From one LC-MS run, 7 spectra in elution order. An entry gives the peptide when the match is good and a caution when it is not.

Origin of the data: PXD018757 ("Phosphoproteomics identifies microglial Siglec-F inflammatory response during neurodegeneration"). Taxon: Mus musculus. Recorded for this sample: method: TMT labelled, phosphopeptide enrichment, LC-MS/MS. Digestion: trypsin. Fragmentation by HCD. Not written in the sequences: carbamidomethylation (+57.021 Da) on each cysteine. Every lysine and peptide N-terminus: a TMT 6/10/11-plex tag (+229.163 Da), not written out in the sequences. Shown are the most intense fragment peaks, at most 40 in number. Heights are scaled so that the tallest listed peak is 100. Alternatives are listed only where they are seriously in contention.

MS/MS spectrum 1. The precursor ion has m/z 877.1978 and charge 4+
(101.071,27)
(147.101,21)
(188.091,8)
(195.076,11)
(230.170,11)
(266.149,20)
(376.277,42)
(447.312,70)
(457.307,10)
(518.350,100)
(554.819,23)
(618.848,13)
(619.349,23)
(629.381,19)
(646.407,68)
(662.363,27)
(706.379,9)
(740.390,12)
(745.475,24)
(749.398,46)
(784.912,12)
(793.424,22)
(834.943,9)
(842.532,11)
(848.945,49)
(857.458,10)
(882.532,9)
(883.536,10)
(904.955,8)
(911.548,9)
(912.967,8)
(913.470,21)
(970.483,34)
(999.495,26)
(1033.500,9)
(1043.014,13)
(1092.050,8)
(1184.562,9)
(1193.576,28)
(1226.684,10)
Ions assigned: {"immonium Q": 101.071, "intact tag": 230.170, "y1": 376.277, "y2": 447.312, "b2": 457.307, "y3": 518.350, "b8 2+": 554.819, "b9 2+": 618.848, "y4-NH3": 629.381, "y4": 646.407, "b10 2+": 662.363, "b12-H2O 2+": 740.390, "y5": 745.475, "b12 2+": 749.398, "b13 2+": 784.912, "y6": 842.532, "b14 2+": 848.945, "b6": 882.532, "b6 M+1": 883.536, "y7-H3PO4": 911.548, "b15 2+": 912.967, "b18-NH3 2+": 1033.500, "y10-H3PO4": 1226.684}
First choice: ARPSQLPEQSSSAQQNGSVSDIS[+79.9663]PVQAAK [85%]; alternatively ARPSQLPEQSSSAQQNGSVS[+79.9663]DISPVQAAK [10%]
These differ only in where the modification sits.
Chemical formula: C138[13C]8H244N41[15N]2O54P; Theoretical neutral mass: 3504.7615 Da; Matched intensity: 69%; From protein: Kinesin-like protein KIF2A (Kif2a, P28740); Observed mass: 3504.762 Da; Order not fixed by the main ion series: A1-R2, P3-L6, P7-E8, N16-S23

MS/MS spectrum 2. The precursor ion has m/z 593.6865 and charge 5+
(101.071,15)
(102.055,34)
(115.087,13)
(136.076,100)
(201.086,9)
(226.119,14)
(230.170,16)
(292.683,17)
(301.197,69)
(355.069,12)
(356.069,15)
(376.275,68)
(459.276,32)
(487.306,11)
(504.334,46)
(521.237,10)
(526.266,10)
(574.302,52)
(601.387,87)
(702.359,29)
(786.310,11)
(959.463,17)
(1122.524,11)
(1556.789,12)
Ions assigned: {"immonium Q": 101.071, "immonium E": 102.055, "immonium Y": 136.076, "internal-AE": 201.086, "internal-PQ": 226.119, "intact tag": 230.170, "y3-NH3 2+": 292.683, "y3 2+": 301.197, "y1": 376.275, "b2": 459.276, "y2-NH3": 487.306, "y2": 504.334, "b3": 574.302, "y3": 601.387, "b4": 702.359, "b6": 959.463, "b7": 1122.524}
First choice: TQDQQEYYVTT[+79.9663]PGAEVEDPQK [55%]; alternatively TQDQQEYYVT[+79.9663]TPGAEVEDPQK [15%]; alternatively TQDQQEYY[+79.9663]VTTPGAEVEDPQK [15%]
These differ only in where the modification sits.
From protein: Ankyrin-2 (Ank2, Q8C8R3); Observed mass: 2963.396 Da

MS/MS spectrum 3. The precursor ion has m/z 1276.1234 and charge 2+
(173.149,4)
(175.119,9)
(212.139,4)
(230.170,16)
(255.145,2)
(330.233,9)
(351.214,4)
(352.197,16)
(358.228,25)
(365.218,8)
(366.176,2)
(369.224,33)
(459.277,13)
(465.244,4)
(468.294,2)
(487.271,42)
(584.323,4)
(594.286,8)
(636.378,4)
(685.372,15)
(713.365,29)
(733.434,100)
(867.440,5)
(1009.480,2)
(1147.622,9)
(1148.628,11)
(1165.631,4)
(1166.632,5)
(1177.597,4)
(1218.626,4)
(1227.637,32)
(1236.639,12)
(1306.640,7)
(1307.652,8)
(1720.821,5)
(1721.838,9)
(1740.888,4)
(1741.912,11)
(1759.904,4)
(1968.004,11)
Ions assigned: {"y1": 175.119, "intact tag": 230.170, "y2-NH3": 255.145, "a1": 330.233, "y3-H2O": 351.214, "y3-NH3": 352.197, "b1": 358.228, "internal-PPAV": 365.218, "internal-PGPN": 366.176, "y3": 369.224, "a2": 459.277, "internal-PGPNV": 465.244, "y4": 468.294, "b2": 487.271, "b3": 584.323, "internal-PGPNVE": 594.286, "y6": 636.378, "a4": 685.372, "b4": 713.365, "y7": 733.434, "b6": 867.440, "y11-H3PO4": 1147.622, "y11-H3PO4 M+1": 1148.628, "b9": 1177.597, "b10": 1306.640, "b10 M+1": 1307.652, "b14-H3PO4": 1720.821, "b14-H3PO4 M+1": 1721.838}
First choice: QEPEPGPNVEPSFT[+79.9663]PPAVPPR [75%]; alternatively QEPEPGPNVEPS[+79.9663]FTPPAVPPR [20%]
These differ only in where the modification sits.
From protein: Microtubule-associated protein 1A (Map1a, Q9QYR6); Observed mass: 2550.232 Da

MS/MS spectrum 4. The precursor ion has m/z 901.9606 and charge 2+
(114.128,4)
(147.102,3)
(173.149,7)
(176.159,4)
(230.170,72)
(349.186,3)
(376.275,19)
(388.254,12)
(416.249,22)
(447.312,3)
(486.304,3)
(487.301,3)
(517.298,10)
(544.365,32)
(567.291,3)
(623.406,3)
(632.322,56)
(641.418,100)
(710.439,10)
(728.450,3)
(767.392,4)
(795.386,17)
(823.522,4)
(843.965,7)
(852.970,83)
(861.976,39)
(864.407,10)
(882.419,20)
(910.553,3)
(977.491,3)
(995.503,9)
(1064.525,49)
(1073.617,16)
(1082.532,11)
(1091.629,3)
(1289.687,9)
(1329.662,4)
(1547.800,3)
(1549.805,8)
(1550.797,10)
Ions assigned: {"intact tag": 230.170, "y1": 376.275, "a1": 388.254, "b1": 416.249, "y2": 447.312, "b2": 517.298, "y3": 544.365, "y4-H2O": 623.406, "b3": 632.322, "y4": 641.418, "y5-H3PO4": 710.439, "a4": 767.392, "b4": 795.386, "y6-H3PO4": 823.522, "parent-H3PO4 2+": 852.970, "b5-H2O": 864.407, "b5": 882.419, "y7-H3PO4": 910.553, "b6-H2O": 977.491, "b6": 995.503, "b7-H3PO4": 1064.525, "y8-H3PO4": 1073.617, "y10-H3PO4": 1289.687, "b10-H3PO4": 1329.662}
First choice: WTDYSLS[+79.9663]PPAK [99%]
Chemical formula: C75[13C]8H126N15[15N]2O25P; Theoretical neutral mass: 1801.9057 Da; Matched intensity: 83%; From protein: Rho guanine nucleotide exchange factor 11 (Arhgef11, Q68FM7); Observed mass: 1801.907 Da; Order not fixed by the main ion series: none

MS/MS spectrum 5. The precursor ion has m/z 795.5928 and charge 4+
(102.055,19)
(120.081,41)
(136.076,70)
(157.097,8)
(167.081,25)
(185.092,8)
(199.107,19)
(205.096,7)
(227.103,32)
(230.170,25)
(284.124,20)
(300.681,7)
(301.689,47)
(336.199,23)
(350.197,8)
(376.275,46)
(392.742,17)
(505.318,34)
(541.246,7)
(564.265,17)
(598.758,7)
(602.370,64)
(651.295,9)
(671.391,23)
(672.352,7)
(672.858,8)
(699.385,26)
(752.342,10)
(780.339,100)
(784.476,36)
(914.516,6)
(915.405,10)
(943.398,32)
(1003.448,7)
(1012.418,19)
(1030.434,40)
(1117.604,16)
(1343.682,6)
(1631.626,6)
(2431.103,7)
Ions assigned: {"immonium E": 102.055, "immonium F": 120.081, "immonium Y": 136.076, "internal-SP-CO": 157.097, "internal-SP-H2O": 167.081, "internal-SP": 185.092, "internal-PE-CO": 199.107, "internal-GF": 205.096, "internal-PE": 227.103, "intact tag": 230.170, "internal-PEG": 284.124, "y3 2+": 301.689, "y4-H3PO4 2+": 336.199, "y1": 376.275, "y5-H3PO4 2+": 392.742, "y2": 505.318, "b3": 564.265, "y3": 602.370, "b4": 651.295, "y4-H3PO4": 671.391, "y10-H3PO4 2+": 672.352, "y10-H3PO4 2+ M+1": 672.858, "y4-NH3": 752.342, "b5": 780.339, "y5-H3PO4": 784.476, "a6": 915.405, "b6": 943.398, "b7-H2O": 1012.418, "b7": 1030.434, "y8-H3PO4": 1117.604}
First choice: SSCSEYSPS[+79.9663]IESDPEGFEIS[+79.9663]PEK [75%]; alternatively SSCSEYSPSIES[+79.9663]DPEGFEIS[+79.9663]PEK [10%]; alternatively SSCSEYS[+79.9663]PSIESDPEGFEIS[+79.9663]PEK [10%]
These differ only in where the modification sits.
From protein: Protein piccolo (Pclo, Q9QYX7); Observed mass: 3178.342 Da

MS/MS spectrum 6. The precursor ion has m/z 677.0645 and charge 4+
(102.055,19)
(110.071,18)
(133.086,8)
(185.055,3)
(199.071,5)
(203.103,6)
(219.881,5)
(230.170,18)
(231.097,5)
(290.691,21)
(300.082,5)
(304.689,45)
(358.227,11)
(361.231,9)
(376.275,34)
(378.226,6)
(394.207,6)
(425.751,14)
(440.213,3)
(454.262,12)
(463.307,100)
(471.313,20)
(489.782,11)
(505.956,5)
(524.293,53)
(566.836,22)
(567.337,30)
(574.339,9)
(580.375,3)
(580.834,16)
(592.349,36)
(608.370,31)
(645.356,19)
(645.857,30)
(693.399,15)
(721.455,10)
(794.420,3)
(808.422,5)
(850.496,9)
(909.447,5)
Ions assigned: {"immonium E": 102.055, "immonium H": 110.071, "internal-TE-CO": 203.103, "intact tag": 230.170, "internal-TE": 231.097, "b3 2+": 304.689, "b1": 358.227, "b4 2+": 361.231, "y1": 376.275, "b5 2+": 425.751, "b6 2+": 454.262, "y2": 463.307, "b2": 471.313, "b7 2+": 489.782, "b8-H3PO4 2+": 524.293, "y3-H2O": 574.339, "a3": 580.375, "b9-H3PO4 2+": 580.834, "y3": 592.349, "b3": 608.370, "b10-H3PO4 2+": 645.356, "b10-H3PO4 2+ M+1": 645.857, "y4": 693.399, "b4": 721.455, "y5": 808.422, "b5": 850.496}
First choice: QLHIEGAS[+79.9663]LELS[+79.9663]DDDTESK [99%]
Chemical formula: C102[13C]8H181N25[15N]2O47P2; Theoretical neutral mass: 2704.2287 Da; Matched intensity: 81%; From protein: Myosin-10 (Myh10, Q61879); Observed mass: 2704.229 Da; Order not fixed by the main ion series: S8-D14

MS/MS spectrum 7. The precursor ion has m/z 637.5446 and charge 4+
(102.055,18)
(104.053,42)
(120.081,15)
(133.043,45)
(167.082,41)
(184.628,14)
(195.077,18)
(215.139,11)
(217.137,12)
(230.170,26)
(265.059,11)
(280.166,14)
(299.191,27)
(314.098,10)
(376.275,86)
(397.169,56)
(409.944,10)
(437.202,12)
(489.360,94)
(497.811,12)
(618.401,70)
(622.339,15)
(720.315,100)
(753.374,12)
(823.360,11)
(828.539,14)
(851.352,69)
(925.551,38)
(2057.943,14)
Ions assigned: {"immonium E": 102.055, "immonium M": 104.053, "immonium C(cam)": 133.043, "intact tag": 230.170, "internal-PS[+79.9663]": 265.059, "y1": 376.275, "b1": 397.169, "y2": 489.360, "y7-H3PO4 2+": 497.811, "y3": 618.401, "b4-H3PO4": 622.339, "b4": 720.315, "b5-H3PO4": 753.374, "a5": 823.360, "y5": 828.539, "b5": 851.352}
First choice: S[+79.9663]PPEMLESDCPS[+79.9663]PLELK [95%]
Chemical formula: C98[13C]8H175N21[15N]2O40P2S2; Theoretical neutral mass: 2546.1492 Da; Matched intensity: 74%; From protein: Dual specificity calcium/calmodulin-dependent 3',5'-cyclic nucleotide phosphodiesterase 1B (Pde1b, Q01065); Observed mass: 2546.149 Da; Order not fixed by the main ion series: P2-E4, L6-S12, P13-L14